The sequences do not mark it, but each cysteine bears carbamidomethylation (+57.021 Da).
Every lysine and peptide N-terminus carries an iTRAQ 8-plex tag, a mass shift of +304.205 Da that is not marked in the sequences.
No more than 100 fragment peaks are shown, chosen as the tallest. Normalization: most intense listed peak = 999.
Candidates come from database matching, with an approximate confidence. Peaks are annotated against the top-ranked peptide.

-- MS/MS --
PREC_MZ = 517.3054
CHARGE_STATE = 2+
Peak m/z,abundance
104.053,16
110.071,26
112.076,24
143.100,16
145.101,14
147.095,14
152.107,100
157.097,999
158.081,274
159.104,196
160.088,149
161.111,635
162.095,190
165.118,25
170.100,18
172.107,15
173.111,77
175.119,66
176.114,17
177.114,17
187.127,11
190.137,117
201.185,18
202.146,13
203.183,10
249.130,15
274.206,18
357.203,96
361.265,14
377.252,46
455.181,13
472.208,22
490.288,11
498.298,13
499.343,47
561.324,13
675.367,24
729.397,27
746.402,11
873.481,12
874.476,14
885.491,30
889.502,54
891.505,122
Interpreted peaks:
  175.119 y1
  675.367 b5
  561.324 b4
  746.402 b6
  490.288 b3
Leading candidate: GAGANALR
Probability: 90%
Molecular formula: C36[13C]7H76N15[15N]O13
Calculated mass: 1032.5983 Da
Share of listed intensity explained: 3%

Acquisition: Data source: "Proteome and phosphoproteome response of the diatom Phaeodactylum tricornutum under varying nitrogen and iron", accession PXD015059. The biological material was derived from Phaeodactylum tricornutum. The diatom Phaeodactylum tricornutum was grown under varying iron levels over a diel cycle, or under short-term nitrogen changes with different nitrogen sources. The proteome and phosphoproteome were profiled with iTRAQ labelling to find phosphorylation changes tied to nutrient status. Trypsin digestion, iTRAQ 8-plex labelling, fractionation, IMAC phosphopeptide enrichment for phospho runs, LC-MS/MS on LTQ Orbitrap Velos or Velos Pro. Sample details: material: cells. Digested with trypsin. Spectra from LTQ Orbitrap Velos.